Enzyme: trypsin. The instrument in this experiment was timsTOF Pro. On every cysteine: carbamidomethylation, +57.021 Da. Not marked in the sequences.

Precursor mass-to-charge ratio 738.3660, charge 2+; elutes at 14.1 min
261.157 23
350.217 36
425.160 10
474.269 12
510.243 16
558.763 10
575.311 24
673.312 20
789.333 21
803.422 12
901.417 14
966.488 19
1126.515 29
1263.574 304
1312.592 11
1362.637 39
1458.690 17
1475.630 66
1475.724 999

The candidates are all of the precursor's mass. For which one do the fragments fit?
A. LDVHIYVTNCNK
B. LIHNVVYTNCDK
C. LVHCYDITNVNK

C, i.e. LVHCYDITNVNK. The b and y ion matches total 2 for A, 1 for B and 13 for C.

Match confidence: almost certain, 99%
Ion assignments:
261.157 → y2
474.269 → y4
575.311 → y5
803.422 → y7
966.488 → y8
1126.515 → y9
1263.574 → y10
1362.637 → y11
350.217 → b3
510.243 → b4
673.312 → b5
901.417 → b7
558.763 → b9 2+
1312.592 → b11-NH3
1475.724 → precursor